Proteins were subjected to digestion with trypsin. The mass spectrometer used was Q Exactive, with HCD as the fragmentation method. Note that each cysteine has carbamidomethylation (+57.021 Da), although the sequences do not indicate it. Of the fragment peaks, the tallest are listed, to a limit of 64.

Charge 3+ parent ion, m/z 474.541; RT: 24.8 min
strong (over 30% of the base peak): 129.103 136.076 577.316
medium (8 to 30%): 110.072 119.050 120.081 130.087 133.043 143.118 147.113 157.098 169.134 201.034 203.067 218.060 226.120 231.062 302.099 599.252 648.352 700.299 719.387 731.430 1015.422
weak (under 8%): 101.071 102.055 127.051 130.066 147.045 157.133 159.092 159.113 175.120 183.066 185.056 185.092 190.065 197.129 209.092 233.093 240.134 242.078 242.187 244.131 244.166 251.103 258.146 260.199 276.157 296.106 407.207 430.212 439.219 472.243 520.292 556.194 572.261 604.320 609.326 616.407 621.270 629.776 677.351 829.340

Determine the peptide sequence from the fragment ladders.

The 3+ precursor ion, m/z 474.541, has neutral mass 1420.601 Da.

y ions in order from the C-terminus, measured from water plus a proton (19.018):
y1 147.113: +128.095 = K
y2 276.157: +129.044 = E
y3 439.219: +163.062 = Y
y4 599.252: +160.033 = C(+57.02)
y5 700.299: +101.047 = T
y6 829.340: +129.041 = E
y7 1015.422: +186.082 = W
Remainder from the last y ion to MH+: 406.19 = a gap (residues unknown)

What the steps support is (406.19 Da)WETCYEK; they leave the rest open.

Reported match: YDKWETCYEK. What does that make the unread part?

YDK accounts for the 406.19 gap (calc. 406.185).
Whole peptide: calculated 1420.597 Da, measured 1420.601.

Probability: 0.99
Explained peaks: Y immonium (136.076); y1-H2O (129.103); y1 (147.113); y1-NH3 (130.087); y7 (1015.422); y5 (700.299); y4 (599.252); C(cam) immonium (133.043); y3 (439.219); E immonium (102.055); y6 (829.340); y2 (276.157); W immonium (159.092); y2-H2O (258.146); y9++ (629.776); y8++ (572.261); int(DKW) (430.212); a2 (251.103)